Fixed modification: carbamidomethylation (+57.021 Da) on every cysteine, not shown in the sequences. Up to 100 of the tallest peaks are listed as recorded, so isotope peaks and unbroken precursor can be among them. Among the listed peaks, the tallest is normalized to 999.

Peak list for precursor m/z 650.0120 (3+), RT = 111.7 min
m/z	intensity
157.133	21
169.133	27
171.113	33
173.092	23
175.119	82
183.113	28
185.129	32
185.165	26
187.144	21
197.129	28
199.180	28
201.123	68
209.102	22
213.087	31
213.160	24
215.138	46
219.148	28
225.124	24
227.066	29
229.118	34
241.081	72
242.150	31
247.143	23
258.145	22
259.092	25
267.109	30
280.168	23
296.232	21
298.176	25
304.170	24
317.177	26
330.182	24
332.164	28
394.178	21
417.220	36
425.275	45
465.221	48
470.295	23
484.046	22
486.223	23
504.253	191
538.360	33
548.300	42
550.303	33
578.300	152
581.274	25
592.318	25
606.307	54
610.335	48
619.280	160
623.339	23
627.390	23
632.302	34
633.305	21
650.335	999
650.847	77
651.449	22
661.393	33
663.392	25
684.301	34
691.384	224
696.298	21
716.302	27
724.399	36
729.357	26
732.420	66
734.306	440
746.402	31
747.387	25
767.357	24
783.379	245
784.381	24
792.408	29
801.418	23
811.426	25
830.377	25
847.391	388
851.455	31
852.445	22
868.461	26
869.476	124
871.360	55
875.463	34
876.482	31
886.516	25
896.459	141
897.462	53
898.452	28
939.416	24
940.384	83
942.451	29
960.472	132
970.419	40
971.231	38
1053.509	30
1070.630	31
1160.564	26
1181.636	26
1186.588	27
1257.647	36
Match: VFM(+15.99)ALLPSLLLDDSGNAR
Match confidence: 0.99
PTMs: oxidation on M3 | Chemical formula: C86H142N22O27S | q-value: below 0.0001 | Measured neutral mass: 1947.014 Da | Residues whose order the peaks leave open: V1-F2, P7-S8, G15-A17
Fragment matches: 157.133 int. AL-CO, 175.119 y1, 183.113 int. SL-H2O, 185.129 int. AL, 201.123 int. SL, 219.148 a2, 229.118 int. LD, 247.143 b2, 298.176 int. LPS, 330.182 b3-CH4SO, 332.164 int. M(+15.99)AL, 394.178 b3, 417.220 y4, 465.221 b4, 504.253 y5, 550.303 a5, 578.300 b5, 619.280 y6, 627.390 b6-CH4SO, 663.392 a6, 691.384 b6, 716.302 y7-H2O, 734.306 y7, 847.391 y8, 851.455 y16^2, 875.463 b8, 960.472 y9, 1257.647 y12

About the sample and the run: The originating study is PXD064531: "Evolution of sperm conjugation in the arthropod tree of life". Experimental condition: organism: Cuerna striata; material: spermatostyles (pooled from several males); extract: SDS-PAGE gel slice, in-gel tryptic digest; fraction: gel slice 2. For digestion, trypsin was used. Spectra from Orbitrap Fusion Lumos.